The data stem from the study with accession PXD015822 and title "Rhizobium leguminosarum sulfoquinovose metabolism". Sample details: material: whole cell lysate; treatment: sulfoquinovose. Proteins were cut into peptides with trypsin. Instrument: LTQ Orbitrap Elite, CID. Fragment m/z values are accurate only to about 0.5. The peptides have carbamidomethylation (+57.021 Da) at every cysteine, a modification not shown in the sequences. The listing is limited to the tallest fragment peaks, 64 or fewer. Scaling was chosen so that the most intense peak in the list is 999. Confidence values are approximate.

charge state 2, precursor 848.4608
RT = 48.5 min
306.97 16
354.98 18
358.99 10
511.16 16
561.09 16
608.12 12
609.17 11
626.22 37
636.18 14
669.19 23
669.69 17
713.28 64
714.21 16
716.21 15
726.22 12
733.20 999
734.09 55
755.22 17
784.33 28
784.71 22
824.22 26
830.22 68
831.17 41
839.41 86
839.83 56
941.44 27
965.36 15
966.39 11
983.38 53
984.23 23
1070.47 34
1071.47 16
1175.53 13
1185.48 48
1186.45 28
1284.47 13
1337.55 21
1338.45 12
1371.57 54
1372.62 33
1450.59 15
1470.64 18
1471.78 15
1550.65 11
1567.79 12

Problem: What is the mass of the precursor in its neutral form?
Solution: From (m/z − 1.00728) × 2 we get 1694.907 Da.

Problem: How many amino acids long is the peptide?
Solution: Number of residues: 16.

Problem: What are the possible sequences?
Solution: KPVSVDEVEPAADIVK (very high, 99%)

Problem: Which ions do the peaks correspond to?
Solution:
511.16 → b5
626.22 → b6
669.19 → b13 2+
713.28 → y7
714.21 → y7 isotope
784.33 → y15 2+
824.22 → y8-H2O
839.41 → parent-H2O 2+
941.44 → y9
965.36 → b9-H2O
983.38 → b9
984.23 → b9 isotope
1070.47 → y10
1071.47 → y10 isotope
1185.48 → y11
1186.45 → y11 isotope
1337.55 → b13
1338.45 → b13 isotope
1371.57 → y13
1372.62 → y13 isotope
1450.59 → b14

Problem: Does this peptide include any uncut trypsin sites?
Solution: There are none.

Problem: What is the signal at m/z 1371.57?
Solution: The ion observed at m/z 1371.57 is y13. It represents the last 13 residues (SVDEVEPAADIVK), charge 1+.